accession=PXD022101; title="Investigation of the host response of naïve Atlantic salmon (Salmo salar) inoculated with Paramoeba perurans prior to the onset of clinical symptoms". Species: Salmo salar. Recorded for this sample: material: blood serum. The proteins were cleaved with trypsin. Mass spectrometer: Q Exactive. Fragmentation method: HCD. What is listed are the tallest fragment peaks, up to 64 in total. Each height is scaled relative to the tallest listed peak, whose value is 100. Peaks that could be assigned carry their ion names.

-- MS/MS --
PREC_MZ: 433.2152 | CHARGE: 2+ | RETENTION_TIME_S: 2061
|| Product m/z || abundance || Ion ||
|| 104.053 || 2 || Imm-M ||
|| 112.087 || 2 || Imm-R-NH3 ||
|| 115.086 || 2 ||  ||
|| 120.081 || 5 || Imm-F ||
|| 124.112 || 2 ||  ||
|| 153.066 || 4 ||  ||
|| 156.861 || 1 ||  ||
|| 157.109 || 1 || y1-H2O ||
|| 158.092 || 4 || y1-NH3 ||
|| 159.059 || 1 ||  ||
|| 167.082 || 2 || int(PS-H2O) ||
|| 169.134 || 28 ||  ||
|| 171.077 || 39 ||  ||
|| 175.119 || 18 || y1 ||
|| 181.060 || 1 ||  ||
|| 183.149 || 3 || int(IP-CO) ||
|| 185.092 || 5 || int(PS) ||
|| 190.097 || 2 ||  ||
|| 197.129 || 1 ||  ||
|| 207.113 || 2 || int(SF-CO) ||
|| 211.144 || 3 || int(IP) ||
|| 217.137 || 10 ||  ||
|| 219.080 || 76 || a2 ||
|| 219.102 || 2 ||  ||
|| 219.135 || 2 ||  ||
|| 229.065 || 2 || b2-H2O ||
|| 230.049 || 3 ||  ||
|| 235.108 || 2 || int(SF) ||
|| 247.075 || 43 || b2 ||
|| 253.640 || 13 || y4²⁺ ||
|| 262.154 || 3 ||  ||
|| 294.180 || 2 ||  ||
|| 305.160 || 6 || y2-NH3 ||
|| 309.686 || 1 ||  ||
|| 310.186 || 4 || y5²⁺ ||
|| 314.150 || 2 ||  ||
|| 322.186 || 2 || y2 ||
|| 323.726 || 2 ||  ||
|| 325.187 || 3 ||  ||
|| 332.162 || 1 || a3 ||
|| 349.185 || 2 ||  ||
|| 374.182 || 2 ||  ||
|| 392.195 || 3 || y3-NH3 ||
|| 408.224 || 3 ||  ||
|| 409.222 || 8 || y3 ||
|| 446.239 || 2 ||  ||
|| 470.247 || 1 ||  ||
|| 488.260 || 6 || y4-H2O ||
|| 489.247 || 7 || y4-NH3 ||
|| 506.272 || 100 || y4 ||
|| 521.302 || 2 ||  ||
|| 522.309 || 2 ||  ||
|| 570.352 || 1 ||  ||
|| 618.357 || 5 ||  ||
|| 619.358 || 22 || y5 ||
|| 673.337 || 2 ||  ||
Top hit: DMIPSFR
How sure: 0.50
Next best: DMLPSFR, probability 0.50
Mass alone cannot separate the I and L versions.
Neutral mass: 864.416 Da